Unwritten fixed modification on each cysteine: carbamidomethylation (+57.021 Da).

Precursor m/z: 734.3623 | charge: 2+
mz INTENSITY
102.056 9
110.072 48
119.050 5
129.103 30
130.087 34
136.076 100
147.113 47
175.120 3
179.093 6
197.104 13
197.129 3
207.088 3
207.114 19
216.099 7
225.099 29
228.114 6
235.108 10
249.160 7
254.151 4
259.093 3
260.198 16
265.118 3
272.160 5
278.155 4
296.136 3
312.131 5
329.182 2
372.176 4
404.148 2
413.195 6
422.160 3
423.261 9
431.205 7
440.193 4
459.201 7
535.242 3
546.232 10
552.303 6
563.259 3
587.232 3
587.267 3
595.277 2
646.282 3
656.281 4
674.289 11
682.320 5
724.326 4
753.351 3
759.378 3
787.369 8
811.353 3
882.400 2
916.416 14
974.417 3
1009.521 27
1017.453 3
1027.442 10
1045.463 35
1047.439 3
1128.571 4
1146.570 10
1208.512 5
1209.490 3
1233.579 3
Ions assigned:
y1 +K	147.11
y2 +I	260.20
y3 +Y	423.26
y4 +E	552.30
y8	1009.52
y9 +H	1146.57
b2 +YA	235.11
b4 +SH	459.20
b5 +S	546.23
b6 +Q	674.29
b7 +L	787.37
b8 +E	916.42
b9 +E	1045.46
b10 +Y	1208.51
y1-H2O	129.10
y1-NH3	130.09
y9-H2O	1128.57
b6-H2O	656.28
b9-H2O	1027.44
a2	207.11
a4	431.21
a7	759.38
int. SH-CO	197.10
int. SH-H2O	207.09
int. SQ	216.10
int. SH	225.10
int. EE	259.09
int. ASH	296.14
int. SHS	312.13
int. SQL	329.18
int. LEE	372.18
int. LEEY	535.24
E immonium	102.06
H immonium	110.07
Y immonium	136.08
Assignment: YASHSQLEEYIK
Match confidence: near certain, 99%
Calculated monoisotopic mass: 1466.7042 Da
Precursor error: +4.0 ppm
Cleavages seen: 10 of 11
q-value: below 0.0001
Source protein: Transcription elongation factor GreA (greA, A0AA87NKW6)
Precursor neutral mass: 1466.710 Da
Order not fixed by the main ion series: Y1-A2

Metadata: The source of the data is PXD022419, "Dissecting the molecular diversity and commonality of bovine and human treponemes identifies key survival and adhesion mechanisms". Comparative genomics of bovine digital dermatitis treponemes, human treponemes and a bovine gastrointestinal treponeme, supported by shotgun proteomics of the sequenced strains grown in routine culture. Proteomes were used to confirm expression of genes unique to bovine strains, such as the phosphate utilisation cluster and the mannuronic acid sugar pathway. Conditions of this sample: material: cell pellet. Protease used: trypsin. The instrument used was Q Exactive.